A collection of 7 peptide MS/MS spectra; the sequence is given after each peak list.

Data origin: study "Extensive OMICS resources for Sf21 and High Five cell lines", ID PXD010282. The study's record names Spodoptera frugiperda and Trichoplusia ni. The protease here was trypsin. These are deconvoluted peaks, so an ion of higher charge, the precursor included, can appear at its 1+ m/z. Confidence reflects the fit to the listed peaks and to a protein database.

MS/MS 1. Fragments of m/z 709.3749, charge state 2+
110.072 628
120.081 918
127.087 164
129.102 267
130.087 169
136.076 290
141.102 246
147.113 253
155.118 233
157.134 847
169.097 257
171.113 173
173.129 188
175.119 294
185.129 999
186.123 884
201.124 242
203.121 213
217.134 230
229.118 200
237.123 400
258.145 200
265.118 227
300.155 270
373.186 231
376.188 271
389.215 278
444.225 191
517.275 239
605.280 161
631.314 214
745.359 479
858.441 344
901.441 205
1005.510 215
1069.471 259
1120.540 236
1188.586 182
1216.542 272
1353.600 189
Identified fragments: 120.081 immonium F; 129.102 y1-H2O+; 130.087 y1-NH3+; 147.113 y1+; 157.134 a2+; 185.129 b2+; 201.124 int(LD-CO); 229.118 int(LD); 258.145 y2-NH3+; 300.155 int(ALD); 373.186 y7++; 376.188 int(LDF); 389.215 y3+; 517.275 y5+; 631.314 y6+; 745.359 y7+; 858.441 y8+; 1005.510 y9+; 1120.540 y10+
Peptide: LALDFLNNGANQK (0.99)
Modified residues: none | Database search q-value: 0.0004

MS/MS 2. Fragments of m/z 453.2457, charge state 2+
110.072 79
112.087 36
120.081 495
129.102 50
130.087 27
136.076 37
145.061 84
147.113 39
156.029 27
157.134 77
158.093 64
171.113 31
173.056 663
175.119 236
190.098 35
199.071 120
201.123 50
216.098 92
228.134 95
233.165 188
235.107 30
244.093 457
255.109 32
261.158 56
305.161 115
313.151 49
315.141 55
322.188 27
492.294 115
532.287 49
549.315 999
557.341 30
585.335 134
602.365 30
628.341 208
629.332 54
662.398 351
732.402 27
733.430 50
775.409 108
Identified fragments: 112.087 immonium R-NH3; 120.081 immonium F; 145.061 a2+; 158.093 y1-NH3+; 171.113 int(IG); 173.056 b2+; 175.119 y1+; 216.098 a3+; 228.134 int(IGG); 233.165 int(LF-CO); 244.093 b3+; 261.158 int(LF); 305.161 y2-NH3+; 322.188 y2+; 492.294 y4+; 532.287 y5-NH3+; 549.315 y5+; 662.398 y6+; 733.430 y7+
Peptide: DGAIGGLFR (0.99)
Modified residues: none | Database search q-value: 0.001

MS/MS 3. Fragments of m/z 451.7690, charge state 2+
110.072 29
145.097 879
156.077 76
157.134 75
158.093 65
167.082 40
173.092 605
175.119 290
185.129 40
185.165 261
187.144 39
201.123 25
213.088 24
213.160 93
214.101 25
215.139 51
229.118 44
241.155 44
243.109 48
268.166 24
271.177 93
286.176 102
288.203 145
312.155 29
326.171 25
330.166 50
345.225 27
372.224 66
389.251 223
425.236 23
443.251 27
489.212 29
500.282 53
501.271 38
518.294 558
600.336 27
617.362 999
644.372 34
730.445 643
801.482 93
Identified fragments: 145.097 a2+; 157.134 int(AL-CO); 158.093 y1-NH3+; 173.092 b2+; 175.119 y1+; 185.129 int(AL); 185.165 int(LV-CO); 187.144 int(TL-CO); 201.123 int(VE-CO); 213.160 int(LV); 215.139 int(TL); 229.118 int(VE); 268.166 b3-H2O+; 271.177 y2-NH3+; 286.176 b3+; 288.203 y2+; 312.155 int(VET-H2O); 330.166 int(VET); 372.224 y3-NH3+; 389.251 y3+; 443.251 prec-NH3++; 500.282 y4-H2O+; 501.271 y4-NH3+; 518.294 y4+; 600.336 y5-NH3+; 617.362 y5+; 730.445 y6+; 801.482 y7+
Peptide: TALVETLR (0.90); or TAIVETLR (0.10)
Modified residues: none

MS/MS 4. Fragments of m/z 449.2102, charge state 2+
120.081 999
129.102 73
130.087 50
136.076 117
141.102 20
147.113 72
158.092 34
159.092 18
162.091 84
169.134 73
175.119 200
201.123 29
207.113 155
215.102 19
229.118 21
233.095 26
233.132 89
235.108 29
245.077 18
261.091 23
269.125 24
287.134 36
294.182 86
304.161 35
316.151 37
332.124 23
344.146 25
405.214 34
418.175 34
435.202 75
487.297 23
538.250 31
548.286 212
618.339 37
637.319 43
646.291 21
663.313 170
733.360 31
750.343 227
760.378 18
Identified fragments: 120.081 immonium F; 158.092 y1-NH3+; 175.119 y1+; 201.123 int(DL-CO); 207.113 a2+; 229.118 int(DL); 233.095 int(ME-CO); 235.108 b2+; 261.091 int(ME); 287.134 y2-NH3+; 304.161 y2+; 316.151 int(SDL); 332.124 b3-H2O+; 418.175 y3-NH3+; 435.202 y3+; 548.286 y4+; 646.291 y5-NH3+; 663.313 y5+; 750.343 y6+
Peptide: FSDLMER (0.99)
Modified residues: none | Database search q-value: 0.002

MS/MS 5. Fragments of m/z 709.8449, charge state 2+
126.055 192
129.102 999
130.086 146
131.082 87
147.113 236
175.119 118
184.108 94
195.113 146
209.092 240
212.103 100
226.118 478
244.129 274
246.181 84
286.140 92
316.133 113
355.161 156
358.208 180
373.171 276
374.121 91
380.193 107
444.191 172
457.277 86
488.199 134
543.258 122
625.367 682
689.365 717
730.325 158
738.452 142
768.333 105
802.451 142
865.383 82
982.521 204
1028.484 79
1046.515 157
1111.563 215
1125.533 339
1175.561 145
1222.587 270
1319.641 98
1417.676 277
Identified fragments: 129.102 y1-H2O+; 130.086 y1-NH3+; 147.113 y1+; 226.118 b2-H2O+; 244.129 b2+; 246.181 y2+; 316.133 int(PAM(ox)); 355.161 b3-H2O+; 373.171 b3+; 374.121 int(EDE); 444.191 int(PAM(ox)Q); 457.277 y4-CH4SO+; 488.199 b4+; 543.258 int(PAM(ox)QV); 625.367 y6-CH4SO+; 689.365 y6+; 730.325 b6+; 738.452 y7-CH4SO+; 802.451 y7+; 982.521 y9-CH4SO+; 1046.515 y9+; 1111.563 y10-CH4SO+; 1175.561 y10+
Peptide: DKEDELPAM(ox)QVK (0.99)
Modified residues: oxidation on M9 | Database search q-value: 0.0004

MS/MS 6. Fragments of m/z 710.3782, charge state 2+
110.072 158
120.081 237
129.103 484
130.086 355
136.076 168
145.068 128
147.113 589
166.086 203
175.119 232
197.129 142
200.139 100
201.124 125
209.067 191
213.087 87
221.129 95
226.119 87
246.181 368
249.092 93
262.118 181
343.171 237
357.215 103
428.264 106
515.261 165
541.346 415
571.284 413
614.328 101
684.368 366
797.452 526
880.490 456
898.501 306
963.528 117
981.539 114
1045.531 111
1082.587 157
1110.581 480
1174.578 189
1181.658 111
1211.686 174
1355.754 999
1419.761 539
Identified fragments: 129.103 y1-H2O+; 130.086 y1-NH3+; 147.113 y1+; 246.181 y2+; 343.171 b3+; 357.215 y3-H2O+; 571.284 b5+; 684.368 b6+; 797.452 b7+; 880.490 b8-H2O+; 898.501 b8+; 981.539 b9-CH4SO+; 1045.531 b9+; 1110.581 b10-CH4SO+; 1174.578 b10+; 1419.761 prec+
Peptide: RADIDLLTM(ox)EVK (0.99)
Modified residues: oxidation on M9 | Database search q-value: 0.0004

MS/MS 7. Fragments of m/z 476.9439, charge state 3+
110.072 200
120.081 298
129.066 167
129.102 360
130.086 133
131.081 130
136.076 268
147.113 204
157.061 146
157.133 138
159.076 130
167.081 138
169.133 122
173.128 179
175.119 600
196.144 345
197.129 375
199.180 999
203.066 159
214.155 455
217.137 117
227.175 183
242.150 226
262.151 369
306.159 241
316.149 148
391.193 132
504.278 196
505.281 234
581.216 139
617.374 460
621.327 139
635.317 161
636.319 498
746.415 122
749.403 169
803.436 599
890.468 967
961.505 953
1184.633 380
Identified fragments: 131.081 int(AS-CO); 159.076 int(AS); 175.119 y1+; 199.180 a2+; 214.155 int(IQ-CO); 227.175 b2+; 242.150 int(IQ); 617.374 y5+; 746.415 y6+; 803.436 y7+; 890.468 y8+; 961.505 y9+; 1184.633 y11-H2O+
Peptide: LIQIASGESNLKR (0.99)
Modified residues: none | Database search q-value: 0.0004